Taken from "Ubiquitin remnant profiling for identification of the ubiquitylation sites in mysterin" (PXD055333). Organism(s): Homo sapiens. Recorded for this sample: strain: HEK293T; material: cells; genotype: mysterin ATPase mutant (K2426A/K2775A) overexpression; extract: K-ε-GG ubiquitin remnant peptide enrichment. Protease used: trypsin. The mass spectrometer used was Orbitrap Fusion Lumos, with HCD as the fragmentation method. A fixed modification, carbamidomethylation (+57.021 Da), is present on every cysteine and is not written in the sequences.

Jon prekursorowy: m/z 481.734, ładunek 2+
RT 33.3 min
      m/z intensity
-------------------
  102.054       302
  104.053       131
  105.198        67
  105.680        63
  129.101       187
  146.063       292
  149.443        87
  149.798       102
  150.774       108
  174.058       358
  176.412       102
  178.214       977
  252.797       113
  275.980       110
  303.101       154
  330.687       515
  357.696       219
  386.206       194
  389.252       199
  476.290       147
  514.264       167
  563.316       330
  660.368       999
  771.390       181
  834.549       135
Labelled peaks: 389.252 y2; 563.316 y4; 660.368 y5; 330.687 y5²⁺; 174.058 b1; 303.101 b2; 129.101 y1-H2O; 386.206 y6-H2O²⁺; 146.063 a1; 514.264 internal PSSK[GG]; 102.054 E immonium; 104.053 M immonium
Peptide: [Acetyl]-MEPSSK[GG]K [highly likely]; [Acetyl]-MEPSSKK[GG] [less likely]
The peaks do not settle the modification site.
PTMs: acetylation on the N-terminus and a diglycine remnant of ubiquitin on K6
Formula: C39H67N11O15S
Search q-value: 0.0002